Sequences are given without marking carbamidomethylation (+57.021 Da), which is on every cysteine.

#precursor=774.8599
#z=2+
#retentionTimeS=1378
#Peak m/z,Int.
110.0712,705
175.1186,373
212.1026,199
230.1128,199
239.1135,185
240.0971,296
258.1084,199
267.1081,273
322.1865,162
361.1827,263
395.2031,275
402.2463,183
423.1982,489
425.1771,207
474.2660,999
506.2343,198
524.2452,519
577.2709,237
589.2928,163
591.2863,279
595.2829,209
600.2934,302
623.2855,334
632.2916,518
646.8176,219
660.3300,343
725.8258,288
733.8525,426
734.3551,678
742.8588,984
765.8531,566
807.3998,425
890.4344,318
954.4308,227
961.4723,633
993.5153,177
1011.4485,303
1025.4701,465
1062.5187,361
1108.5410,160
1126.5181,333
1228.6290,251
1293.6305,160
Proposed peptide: VGEHTAM(+15.99)FADIGER
Estimated confidence: 99%
Mods: oxidation on M7 | Elemental formula: C65H101N19O23S | Error: +0.9 ppm | Share of listed intensity explained: 74% | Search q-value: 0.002 | Order not shown by the fragments: V1-E3
What each peak is: 110.0712 -> Imm-H, 175.1186 -> y1, 239.1135 -> int HT, 267.1081 -> int EH, 361.1827 -> y3, 395.2031 -> a4, 423.1982 -> b4, 425.1771 -> int GEHT, 474.2660 -> y4, 506.2343 -> b5-H2O, 524.2452 -> b5, 577.2709 -> b6-H2O, 589.2928 -> y5, 595.2829 -> b6, 600.2934 -> y11-CH4SO^2+, 623.2855 -> b12^2+, 632.2916 -> y11^2+, 660.3300 -> y6, 742.8588 -> p-CH4SO^2+, 765.8531 -> p-H2O^2+, 807.3998 -> y7, 890.4344 -> y8-CH4SO, 954.4308 -> y8, 961.4723 -> y9-CH4SO, 1011.4485 -> b10-CH4SO, 1025.4701 -> y9, 1062.5187 -> y10-CH4SO, 1126.5181 -> y10

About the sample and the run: Experimental condition: material: biological traces on historical clothing; extract: SDS-PAGE single band, trypsin digest. The protease here was trypsin. These spectra were measured on Orbitrap Astral.